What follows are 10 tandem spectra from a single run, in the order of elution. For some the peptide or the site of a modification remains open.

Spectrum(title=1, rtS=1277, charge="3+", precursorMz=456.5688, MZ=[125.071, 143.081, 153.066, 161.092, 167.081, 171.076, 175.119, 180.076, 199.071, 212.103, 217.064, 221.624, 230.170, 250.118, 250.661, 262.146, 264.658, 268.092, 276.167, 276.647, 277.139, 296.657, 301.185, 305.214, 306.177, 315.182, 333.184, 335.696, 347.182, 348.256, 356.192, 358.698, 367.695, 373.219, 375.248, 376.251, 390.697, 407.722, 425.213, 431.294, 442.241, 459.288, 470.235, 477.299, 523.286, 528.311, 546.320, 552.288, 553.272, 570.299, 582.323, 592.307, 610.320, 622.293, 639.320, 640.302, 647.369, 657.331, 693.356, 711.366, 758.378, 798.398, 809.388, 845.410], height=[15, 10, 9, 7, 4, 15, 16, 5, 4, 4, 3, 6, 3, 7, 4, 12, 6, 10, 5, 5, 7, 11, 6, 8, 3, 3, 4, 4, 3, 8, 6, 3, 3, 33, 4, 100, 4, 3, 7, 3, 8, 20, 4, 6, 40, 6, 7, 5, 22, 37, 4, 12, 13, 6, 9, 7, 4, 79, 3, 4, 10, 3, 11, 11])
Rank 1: [+304.2071]-AM[+15.9949]STSQS[-18.0106]PTR
Match probability: 0.90
Not ruled out: none in contention
Backbone bonds with an ion: 9 of 9; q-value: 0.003
Marked peaks: internal S[-18.0106]P at 167.081, y(1) at 175.119, y(4)++ at 221.624, y(2) at 276.167, y(5)-H2O++ at 276.647, y(5)-NH3++ at 277.139, cleaved tag at 305.214, a(1) at 348.256, y(3)-NH3 at 356.192, y(3) at 373.219, b(1) at 376.251, y(4)-NH3 at 425.213, y(4) at 442.241, b(2)-CH4SO at 459.288, b(2) at 523.286, b(3)-CH4SO at 546.320, y(5)-H2O at 552.288, y(5)-NH3 at 553.272, y(5) at 570.299, a(3) at 582.323, b(3)-H2O at 592.307, b(3) at 610.320, y(6)-H2O at 639.320, y(6)-NH3 at 640.302, b(4)-CH4SO at 647.369, y(6) at 657.331, b(4)-H2O at 693.356, b(4) at 711.366, y(7) at 758.378, b(5) at 798.398, y(8) at 845.410

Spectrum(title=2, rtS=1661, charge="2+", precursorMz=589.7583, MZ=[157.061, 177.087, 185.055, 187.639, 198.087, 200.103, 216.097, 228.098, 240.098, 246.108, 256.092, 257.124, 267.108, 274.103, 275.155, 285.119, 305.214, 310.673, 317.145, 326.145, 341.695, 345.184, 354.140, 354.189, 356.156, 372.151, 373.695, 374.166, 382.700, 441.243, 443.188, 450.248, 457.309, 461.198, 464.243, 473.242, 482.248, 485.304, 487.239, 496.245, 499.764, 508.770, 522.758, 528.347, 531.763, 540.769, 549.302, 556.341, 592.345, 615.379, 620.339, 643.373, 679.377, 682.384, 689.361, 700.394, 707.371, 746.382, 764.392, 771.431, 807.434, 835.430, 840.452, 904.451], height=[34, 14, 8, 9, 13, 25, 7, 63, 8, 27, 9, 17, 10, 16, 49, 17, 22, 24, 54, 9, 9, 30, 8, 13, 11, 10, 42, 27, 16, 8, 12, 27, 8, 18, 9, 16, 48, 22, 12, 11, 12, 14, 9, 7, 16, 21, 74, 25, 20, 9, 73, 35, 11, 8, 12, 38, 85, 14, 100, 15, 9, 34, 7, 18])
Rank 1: [+304.2071]-PM[+15.9949]ASGAS[+79.9663]SA
Match probability: 0.95
Not ruled out: none in contention
Backbone bonds with an ion: 6 of 8; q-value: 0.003
Marked peaks: y(2) at 177.087, internal ASG-H2O at 198.087, internal ASG at 216.097, y(3)-H3PO4 at 246.108, cleaved tag at 305.214, y(4)-H3PO4 at 317.145, y(5)-H3PO4 at 374.166, y(6)-H3PO4 at 461.198, b(2)-CH4SO at 485.304, p-H3PO4++ at 540.769, b(2) at 549.302, b(3)-CH4SO at 556.341, a(3) at 592.345, b(3) at 620.339, b(4)-CH4SO at 643.373, a(4) at 679.377, b(4)-H2O at 689.361, b(5)-CH4SO at 700.394, b(4) at 707.371, b(5)-H2O at 746.382, b(5) at 764.392, b(6)-CH4SO at 771.431, a(6) at 807.434, b(6) at 835.430, b(7)-H3PO4 at 904.451

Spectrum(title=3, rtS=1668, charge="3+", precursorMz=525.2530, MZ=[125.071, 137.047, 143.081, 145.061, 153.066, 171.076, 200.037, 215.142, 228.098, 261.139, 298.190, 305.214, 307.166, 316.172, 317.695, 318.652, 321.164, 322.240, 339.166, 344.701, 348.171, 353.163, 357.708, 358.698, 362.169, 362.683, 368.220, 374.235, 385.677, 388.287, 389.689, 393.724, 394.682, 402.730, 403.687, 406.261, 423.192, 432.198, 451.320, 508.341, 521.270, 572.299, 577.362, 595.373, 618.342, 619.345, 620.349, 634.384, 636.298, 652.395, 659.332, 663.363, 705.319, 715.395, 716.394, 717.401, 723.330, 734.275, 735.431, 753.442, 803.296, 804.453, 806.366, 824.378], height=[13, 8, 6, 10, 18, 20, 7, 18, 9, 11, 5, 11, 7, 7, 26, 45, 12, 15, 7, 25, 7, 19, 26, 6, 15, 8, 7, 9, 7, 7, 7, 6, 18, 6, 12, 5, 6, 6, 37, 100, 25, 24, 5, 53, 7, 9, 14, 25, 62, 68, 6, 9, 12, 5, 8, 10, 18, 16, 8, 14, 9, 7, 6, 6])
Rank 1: [+304.2071]-SM[+15.9949]N[+0.9840]S[+79.9663]TGSGK[+304.2071]
Match probability: 0.35
Not ruled out: none in contention
Marked peaks: internal GS at 145.061, y(3)++ at 298.190, cleaved tag at 305.214, y(4)-H2O++ at 317.695, y(5)-H2O++ at 368.220, y(1) at 451.320, y(2) at 508.341, b(2)-H2O at 521.270, y(3)-H2O at 577.362, y(3) at 595.373, y(4)-H2O at 634.384, b(3)-H2O at 636.298, y(4) at 652.395, b(4)-H3PO4 at 723.330, y(5)-H2O at 735.431, y(5) at 753.442, b(4)-H2O at 803.296, b(5)-H3PO4 at 824.378

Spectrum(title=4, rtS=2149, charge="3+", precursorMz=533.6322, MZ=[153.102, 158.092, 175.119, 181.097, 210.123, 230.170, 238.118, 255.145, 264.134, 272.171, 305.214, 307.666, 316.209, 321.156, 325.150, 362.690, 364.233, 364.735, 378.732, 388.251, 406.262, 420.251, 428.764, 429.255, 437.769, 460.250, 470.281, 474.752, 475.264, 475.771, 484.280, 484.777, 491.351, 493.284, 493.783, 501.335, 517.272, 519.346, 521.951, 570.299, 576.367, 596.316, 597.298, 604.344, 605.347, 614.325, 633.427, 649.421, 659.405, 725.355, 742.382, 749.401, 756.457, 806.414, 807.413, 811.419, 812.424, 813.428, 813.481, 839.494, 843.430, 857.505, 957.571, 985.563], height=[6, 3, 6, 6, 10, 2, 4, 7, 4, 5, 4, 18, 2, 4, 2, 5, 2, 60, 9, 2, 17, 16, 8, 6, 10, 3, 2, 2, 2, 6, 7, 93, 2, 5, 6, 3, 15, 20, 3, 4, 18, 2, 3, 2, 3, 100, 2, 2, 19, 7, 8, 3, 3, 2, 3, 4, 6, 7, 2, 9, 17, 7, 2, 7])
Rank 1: [+304.2071]-TLGT[-18.0106]PTQPGSTPR
Match probability: 0.90
Not ruled out: none in contention
Backbone bonds with an ion: 11 of 12; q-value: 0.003
Marked peaks: internal T[-18.0106]P-CO at 153.102, y(1)-NH3 at 158.092, y(1) at 175.119, internal T[-18.0106]P at 181.097, internal GT[-18.0106]P at 238.118, y(2)-NH3 at 255.145, y(2) at 272.171, cleaved tag at 305.214, y(6)++ at 307.666, y(7)-H2O++ at 362.690, b(1) at 406.262, y(4) at 460.250, a(2) at 491.351, b(2)-H2O at 501.335, y(5) at 517.272, b(2) at 519.346, b(3) at 576.367, y(6)-H2O at 596.316, y(6)-NH3 at 597.298, y(6) at 614.325, b(4) at 659.405, y(7)-NH3 at 725.355, y(7) at 742.382, b(5) at 756.457, b(6)-H2O at 839.494, y(8) at 843.430, b(6) at 857.505, a(7) at 957.571, b(7) at 985.563

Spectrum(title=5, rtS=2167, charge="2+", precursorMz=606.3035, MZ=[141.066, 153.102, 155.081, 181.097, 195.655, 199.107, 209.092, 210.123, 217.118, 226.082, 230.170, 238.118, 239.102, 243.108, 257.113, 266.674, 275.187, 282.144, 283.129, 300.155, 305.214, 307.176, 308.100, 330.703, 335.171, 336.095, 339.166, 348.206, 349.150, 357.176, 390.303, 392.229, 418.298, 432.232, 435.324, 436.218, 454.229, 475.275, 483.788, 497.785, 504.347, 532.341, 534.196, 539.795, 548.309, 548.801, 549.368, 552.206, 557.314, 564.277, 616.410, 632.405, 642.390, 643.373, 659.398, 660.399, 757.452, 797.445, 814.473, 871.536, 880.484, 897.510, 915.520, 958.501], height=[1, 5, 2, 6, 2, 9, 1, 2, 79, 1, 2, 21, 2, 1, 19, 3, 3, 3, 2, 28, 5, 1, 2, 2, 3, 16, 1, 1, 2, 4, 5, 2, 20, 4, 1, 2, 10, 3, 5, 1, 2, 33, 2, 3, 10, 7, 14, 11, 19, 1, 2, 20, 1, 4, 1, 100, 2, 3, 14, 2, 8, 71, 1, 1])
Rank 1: [+304.2071]-LNQPGT[+79.9663]PT
Match probability: 0.99
Not ruled out: none in contention
Backbone bonds with an ion: 6 of 7; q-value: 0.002
Marked peaks: internal PG at 155.081, y(2)-H2O at 199.107, y(2) at 217.118, internal NQ at 243.108, y(3)-H3PO4 at 300.155, cleaved tag at 305.214, internal PGT[+79.9663] at 336.095, y(4)-H3PO4 at 357.176, a(1) at 390.303, b(1) at 418.298, y(5)-H3PO4 at 454.229, a(2) at 504.347, b(2) at 532.341, y(5)-H2O at 534.196, y(5) at 552.206, p-H3PO4++ at 557.314, a(3) at 632.405, b(3)-H2O at 642.390, b(3)-NH3 at 643.373, b(3) at 660.399, b(4) at 757.452, b(5)-NH3 at 797.445, b(5) at 814.473, b(6)-H3PO4 at 897.510

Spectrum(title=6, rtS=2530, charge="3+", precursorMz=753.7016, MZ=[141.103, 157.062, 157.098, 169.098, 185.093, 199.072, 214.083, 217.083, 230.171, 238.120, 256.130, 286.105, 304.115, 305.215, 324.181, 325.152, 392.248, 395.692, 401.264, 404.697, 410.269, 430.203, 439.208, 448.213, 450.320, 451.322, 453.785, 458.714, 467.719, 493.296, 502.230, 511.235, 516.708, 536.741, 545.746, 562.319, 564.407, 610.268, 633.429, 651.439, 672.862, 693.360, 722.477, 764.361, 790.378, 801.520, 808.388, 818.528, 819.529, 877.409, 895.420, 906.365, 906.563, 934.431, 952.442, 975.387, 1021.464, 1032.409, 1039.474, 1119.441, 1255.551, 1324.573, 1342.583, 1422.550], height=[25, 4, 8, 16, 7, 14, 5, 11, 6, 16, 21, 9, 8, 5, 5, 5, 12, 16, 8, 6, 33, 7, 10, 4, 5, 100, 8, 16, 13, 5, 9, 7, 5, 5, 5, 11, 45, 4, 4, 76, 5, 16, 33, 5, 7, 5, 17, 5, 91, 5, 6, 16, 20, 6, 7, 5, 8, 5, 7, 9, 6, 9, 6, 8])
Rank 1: [+304.2071]-STS[+79.9663]MDSGSSESPASLK[+304.2071]
Match probability: 0.90
Not ruled out: none in contention
Backbone bonds with an ion: 9 of 15; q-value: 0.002
Marked peaks: internal PA-CO at 141.103, internal SP-CO at 157.098, internal PA at 169.098, internal SP at 185.093, internal SE-H2O at 199.072, internal SE at 217.083, internal SPA-H2O at 238.120, internal SPA at 256.130, internal SSE-H2O at 286.105, internal SSE at 304.115, cleaved tag at 305.215, b(1) at 392.248, y(5)-H2O++ at 401.264, y(5)++ at 410.269, y(1) at 451.322, y(6)++ at 453.785, b(2) at 493.296, b(3)-H3PO4 at 562.319, y(2) at 564.407, y(3)-H2O at 633.429, y(3) at 651.439, b(4)-H3PO4 at 693.360, y(4) at 722.477, y(5)-H2O at 801.520, b(5)-H3PO4 at 808.388, y(5) at 819.529, b(6)-H3PO4 at 895.420, b(5) at 906.365, y(6) at 906.563, y(15)++ at 934.431, b(7)-H3PO4 at 952.442, b(6)-H2O at 975.387, b(7)-H2O at 1032.409, b(8)-H3PO4 at 1039.474, b(8)-H2O at 1119.441, b(10)-H3PO4 at 1255.551, b(11)-H3PO4 at 1342.583, b(11)-H2O at 1422.550

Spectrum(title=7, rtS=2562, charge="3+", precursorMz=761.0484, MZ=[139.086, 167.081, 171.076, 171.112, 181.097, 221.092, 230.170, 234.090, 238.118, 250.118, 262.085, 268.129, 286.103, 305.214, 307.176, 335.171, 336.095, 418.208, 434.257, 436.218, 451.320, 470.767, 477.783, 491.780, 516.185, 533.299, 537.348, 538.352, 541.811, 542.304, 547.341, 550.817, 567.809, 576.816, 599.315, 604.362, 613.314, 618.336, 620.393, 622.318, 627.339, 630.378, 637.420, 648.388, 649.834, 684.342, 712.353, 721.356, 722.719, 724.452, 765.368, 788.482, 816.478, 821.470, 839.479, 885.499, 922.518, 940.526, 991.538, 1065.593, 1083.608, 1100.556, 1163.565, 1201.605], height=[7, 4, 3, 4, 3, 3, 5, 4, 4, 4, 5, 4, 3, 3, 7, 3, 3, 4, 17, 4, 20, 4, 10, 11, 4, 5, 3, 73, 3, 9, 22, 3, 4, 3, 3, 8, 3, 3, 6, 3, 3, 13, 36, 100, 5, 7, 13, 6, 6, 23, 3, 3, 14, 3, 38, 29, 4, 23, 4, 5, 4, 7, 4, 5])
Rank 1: [+304.2071]-ELTPASPT[+79.9663]C[+57.0215]TN[+0.9840]SVSK[+304.2071]
Match probability: 0.90
Not ruled out: none in contention
Backbone bonds with an ion: 11 of 14
Marked peaks: internal C[+57.0215]T-CO at 234.090, internal C[+57.0215]T at 262.085, cleaved tag at 305.214, b(1) at 434.257, y(1) at 451.320, y(6)++ at 470.767, y(2) at 538.352, b(2) at 547.341, a(3) at 620.393, b(3)-H2O at 630.378, y(3) at 637.420, b(3) at 648.388, y(10)-H3PO4++ at 684.342, y(4) at 724.452, a(5) at 788.482, b(5) at 816.478, y(5)-H2O at 821.470, y(5) at 839.479, b(6)-H2O at 885.499, y(6)-H2O at 922.518, y(6) at 940.526, b(8)-H3PO4 at 1083.608, y(7) at 1100.556, b(8)-H2O at 1163.565

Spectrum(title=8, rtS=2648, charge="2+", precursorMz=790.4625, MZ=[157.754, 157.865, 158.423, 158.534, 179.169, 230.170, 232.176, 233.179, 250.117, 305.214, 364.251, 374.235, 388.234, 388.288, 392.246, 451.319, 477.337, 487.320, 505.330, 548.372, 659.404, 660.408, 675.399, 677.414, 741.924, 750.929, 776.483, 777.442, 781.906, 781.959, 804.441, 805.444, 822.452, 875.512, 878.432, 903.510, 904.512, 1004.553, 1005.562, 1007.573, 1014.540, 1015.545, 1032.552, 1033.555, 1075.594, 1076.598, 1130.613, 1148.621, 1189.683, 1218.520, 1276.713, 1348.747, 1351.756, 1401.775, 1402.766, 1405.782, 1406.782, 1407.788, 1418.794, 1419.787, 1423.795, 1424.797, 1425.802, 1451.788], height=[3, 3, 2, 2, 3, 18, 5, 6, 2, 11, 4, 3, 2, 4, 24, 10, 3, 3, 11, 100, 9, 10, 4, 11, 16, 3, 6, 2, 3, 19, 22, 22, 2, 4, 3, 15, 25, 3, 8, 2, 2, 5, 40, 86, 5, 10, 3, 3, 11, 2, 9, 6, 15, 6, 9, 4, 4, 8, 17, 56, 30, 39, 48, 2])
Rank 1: [+304.2071]-SLS[-18.0106]TEVEPK[+304.2071]
Match probability: 0.60
Not ruled out: [+304.2071]-SLST[-18.0106]EVEPK[+304.2071] (prob. 0.25)
Marked peaks for the first candidate: cleaved tag at 305.214, a(1) at 364.251, b(1) at 392.246, y(1) at 451.319, a(2) at 477.337, b(2)-H2O at 487.320, b(2) at 505.330, y(2) at 548.372, y(3)-H2O at 659.404, b(4) at 675.399, y(3) at 677.414, y(4) at 776.483, b(5) at 804.441, b(5) iso1 at 805.444, a(6) at 875.512, b(6) at 903.510, a(7) at 1004.553, b(7)-H2O at 1014.540, b(7) at 1032.552, y(7) at 1075.594

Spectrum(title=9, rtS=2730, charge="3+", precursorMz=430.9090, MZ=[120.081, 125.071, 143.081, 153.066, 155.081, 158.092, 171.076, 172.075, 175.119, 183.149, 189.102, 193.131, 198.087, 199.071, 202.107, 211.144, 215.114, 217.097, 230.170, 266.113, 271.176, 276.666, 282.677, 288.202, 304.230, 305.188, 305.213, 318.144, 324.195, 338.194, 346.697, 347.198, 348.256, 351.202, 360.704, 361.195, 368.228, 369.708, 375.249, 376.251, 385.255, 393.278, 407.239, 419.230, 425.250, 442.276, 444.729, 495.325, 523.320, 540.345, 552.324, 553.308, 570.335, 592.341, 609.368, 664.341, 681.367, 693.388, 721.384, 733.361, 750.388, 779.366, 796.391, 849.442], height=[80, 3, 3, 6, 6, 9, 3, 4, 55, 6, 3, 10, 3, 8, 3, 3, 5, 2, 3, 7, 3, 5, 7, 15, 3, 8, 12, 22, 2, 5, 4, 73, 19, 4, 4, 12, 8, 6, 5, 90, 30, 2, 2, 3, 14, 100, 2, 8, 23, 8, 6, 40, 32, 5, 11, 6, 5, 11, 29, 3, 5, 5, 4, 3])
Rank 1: [+304.2071]-AFS[-18.0106]EQGPLR
Match probability: 0.75
Not ruled out: [+304.2071]-AFSE[-18.0106]QGPLR (prob. 0.15)
Marked peaks for the first candidate: F immonium at 120.081, internal GP at 155.081, y(1)-NH3 at 158.092, internal S[-18.0106]E-CO at 171.076, y(1) at 175.119, internal PL-CO at 183.149, internal FS[-18.0106]-CO at 189.102, y(3)++ at 193.131, internal S[-18.0106]E at 199.071, internal PL at 211.144, internal FS[-18.0106] at 217.097, y(2)-NH3 at 271.176, y(2) at 288.202, cleaved tag at 305.213, a(1) at 348.256, y(3)-NH3 at 368.228, b(1) at 376.251, y(3) at 385.255, y(4)-NH3 at 425.250, y(4) at 442.276, a(2) at 495.325, b(2) at 523.320, y(5)-NH3 at 553.308, y(5) at 570.335, b(3) at 592.341, y(6)-H2O at 681.367, a(4) at 693.388, b(4) at 721.384, y(7)-H2O at 750.388, b(5) at 849.442

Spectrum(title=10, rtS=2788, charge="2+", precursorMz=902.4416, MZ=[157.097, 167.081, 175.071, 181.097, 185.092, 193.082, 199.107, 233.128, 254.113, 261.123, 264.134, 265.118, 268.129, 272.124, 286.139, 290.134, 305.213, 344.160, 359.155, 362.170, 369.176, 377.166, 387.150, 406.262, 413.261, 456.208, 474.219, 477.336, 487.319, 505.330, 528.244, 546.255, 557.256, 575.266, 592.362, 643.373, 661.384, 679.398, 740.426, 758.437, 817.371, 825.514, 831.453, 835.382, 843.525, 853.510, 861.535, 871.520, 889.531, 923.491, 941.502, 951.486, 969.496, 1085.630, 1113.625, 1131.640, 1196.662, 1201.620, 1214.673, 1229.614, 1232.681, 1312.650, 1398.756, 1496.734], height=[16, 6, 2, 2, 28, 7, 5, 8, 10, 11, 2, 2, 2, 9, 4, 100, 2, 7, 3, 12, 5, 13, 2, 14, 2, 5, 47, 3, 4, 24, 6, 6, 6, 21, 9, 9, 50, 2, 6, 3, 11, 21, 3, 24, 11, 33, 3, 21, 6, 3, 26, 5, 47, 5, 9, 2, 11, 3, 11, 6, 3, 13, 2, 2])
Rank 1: [+304.2071]-TVSS[+79.9663]PIPYTPSPSS
Match probability: 0.99
Not ruled out: none in contention
Backbone bonds with an ion: 9 of 13; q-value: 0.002
Marked peaks: internal PS-CO at 157.097, internal PS-H2O at 167.081, y(2)-H2O at 175.071, internal TP-H2O at 181.097, internal PS at 185.092, y(2) at 193.082, internal TP at 199.107, internal PY-CO at 233.128, internal PY at 261.123, internal YT at 265.118, internal TPS-H2O at 268.129, y(3)-H2O at 272.124, internal TPS at 286.139, y(3) at 290.134, cleaved tag at 305.213, internal PYT-H2O at 344.160, y(4)-H2O at 359.155, internal PYT at 362.170, internal PSPS at 369.176, y(4) at 377.166, b(1) at 406.262, y(5)-H2O at 456.208, y(5) at 474.219, a(2) at 477.336, b(2)-H2O at 487.319, b(2) at 505.330, internal PYTPS at 546.255, y(6)-H2O at 557.256, y(6) at 575.266, b(3) at 592.362, b(4)-H3PO4 at 661.384, b(5)-H3PO4 at 758.437, y(8)-H2O at 817.371, y(8) at 835.382, b(6)-H3PO4 at 871.520, a(6) at 941.502, b(6)-H2O at 951.486, b(6) at 969.496, b(8)-H3PO4 at 1131.640, a(8) at 1201.620, b(8) at 1229.614, b(9)-H3PO4 at 1232.681, b(9)-H2O at 1312.650, b(11)-H2O at 1496.734

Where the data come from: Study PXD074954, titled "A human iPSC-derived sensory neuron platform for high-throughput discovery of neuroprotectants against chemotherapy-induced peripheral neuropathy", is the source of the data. In terms of species, the sample is from Homo sapiens. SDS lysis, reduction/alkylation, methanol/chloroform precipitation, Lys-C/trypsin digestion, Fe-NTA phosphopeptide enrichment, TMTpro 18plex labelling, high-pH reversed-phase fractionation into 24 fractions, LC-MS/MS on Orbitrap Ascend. The sample: run type: fraction series; extract: Fe-NTA phosphopeptide enrichment; fraction: 14. Protein digestion was performed with trypsin. The spectra come from Orbitrap Ascend, and fragmentation was by HCD.